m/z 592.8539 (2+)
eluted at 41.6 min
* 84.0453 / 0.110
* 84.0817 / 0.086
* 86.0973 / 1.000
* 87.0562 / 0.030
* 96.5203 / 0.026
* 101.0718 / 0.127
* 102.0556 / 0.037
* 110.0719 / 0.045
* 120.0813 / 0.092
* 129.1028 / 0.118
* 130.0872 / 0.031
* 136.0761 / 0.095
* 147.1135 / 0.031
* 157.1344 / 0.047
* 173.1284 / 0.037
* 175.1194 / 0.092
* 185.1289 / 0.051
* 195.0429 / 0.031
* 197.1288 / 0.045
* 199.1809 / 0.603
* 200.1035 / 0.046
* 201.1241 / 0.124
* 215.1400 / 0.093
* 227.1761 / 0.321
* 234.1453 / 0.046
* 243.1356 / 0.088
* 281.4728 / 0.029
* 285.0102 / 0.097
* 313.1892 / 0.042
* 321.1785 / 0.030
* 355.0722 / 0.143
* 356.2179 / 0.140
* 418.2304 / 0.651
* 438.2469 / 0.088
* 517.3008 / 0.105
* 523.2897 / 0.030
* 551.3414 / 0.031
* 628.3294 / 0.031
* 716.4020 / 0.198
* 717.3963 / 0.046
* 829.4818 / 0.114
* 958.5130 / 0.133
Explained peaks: {"immonium E-H2O": 84.0453, "immonium K-NH3": 84.0817, "immonium L/I": 86.0973, "immonium Q": 101.0718, "immonium E": 102.0556, "y1-H2O": 129.1028, "y1-NH3": 130.0872, "y1": 147.1135, "int. IA-CO": 157.1344, "int. IA": 185.1289, "int. VP": 197.1288, "a2": 199.1809, "int. AQ": 200.1035, "int. LE-CO": 215.1400, "b2": 227.1761, "y2": 234.1453, "int. LE": 243.1356, "int. IAQ": 313.1892, "y3": 321.1785, "b3": 356.2179, "y4": 418.2304, "y5": 517.3008, "y6-NH3": 628.3294, "y7": 716.4020, "y8": 829.4818, "y9": 958.5130}
Best hit: LLEIAQVPSSK [0.99]
Formula: C53H93N13O17; Theoretical neutral mass: 1183.6812 Da; Mass error: +10.1 ppm; Explained intensity: 81%; Bonds covered: 8 of 10; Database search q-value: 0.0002; Neutral mass: 1183.693 Da; Residues the ladder does not order: A5-Q6

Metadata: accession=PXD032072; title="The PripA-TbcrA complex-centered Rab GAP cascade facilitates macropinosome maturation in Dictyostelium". This sample is of Dictyostelium discoideum origin. Digestion was done with trypsin. Instrument: Q Exactive (fragmentation by HCD).